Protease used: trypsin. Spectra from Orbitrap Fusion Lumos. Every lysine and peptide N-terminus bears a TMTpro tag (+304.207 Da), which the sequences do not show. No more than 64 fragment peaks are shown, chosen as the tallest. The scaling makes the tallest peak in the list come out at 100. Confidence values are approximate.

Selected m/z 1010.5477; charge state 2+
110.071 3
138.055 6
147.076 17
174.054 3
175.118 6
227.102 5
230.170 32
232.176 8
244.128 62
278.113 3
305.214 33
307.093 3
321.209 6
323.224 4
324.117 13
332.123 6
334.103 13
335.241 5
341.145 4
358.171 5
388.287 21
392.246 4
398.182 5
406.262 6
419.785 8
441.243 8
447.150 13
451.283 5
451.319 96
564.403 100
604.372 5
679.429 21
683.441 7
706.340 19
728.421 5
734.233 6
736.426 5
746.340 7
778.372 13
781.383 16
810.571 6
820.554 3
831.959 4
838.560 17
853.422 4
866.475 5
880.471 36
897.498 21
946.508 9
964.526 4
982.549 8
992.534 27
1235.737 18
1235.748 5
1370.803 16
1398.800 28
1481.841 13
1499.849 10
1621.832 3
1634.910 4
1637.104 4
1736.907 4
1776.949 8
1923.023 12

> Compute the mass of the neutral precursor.
2019.081 Da, calculated as (m/z − 1.00728) × 2.

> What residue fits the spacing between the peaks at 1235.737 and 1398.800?
A residue mass of 163.063, that of tyrosine (Y), matches the observed gap of 163.063.

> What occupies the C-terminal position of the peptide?
Q, that is, glutamine.

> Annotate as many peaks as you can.
147.076 -> y1, 244.128 -> y2, 358.171 -> y3, 406.262 -> b1, 838.560 -> b2, 1235.737 -> b5, 1398.800 -> b6, 1499.849 -> b7, 831.959 -> b8 2+, 1776.949 -> b9, 227.102 -> y2-NH3, 341.145 -> y3-NH3, 820.554 -> b2-H2O, 1481.841 -> b7-H2O, 880.471 -> b9-NH3 2+, 810.571 -> a2, 1370.803 -> a6, 398.182 -> int(PWN), 305.214 -> intact tag

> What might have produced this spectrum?
TKPWNYTYNPQ (0.99)

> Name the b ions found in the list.
b1, b2, b5, b6, b7, b8 and b9.

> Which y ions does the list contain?
y1, y2 and y3.

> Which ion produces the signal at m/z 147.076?
That peak, m/z 147.076, is y1: the last residue (Q), charge 1+.

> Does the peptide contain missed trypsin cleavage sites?
No missed cleavages.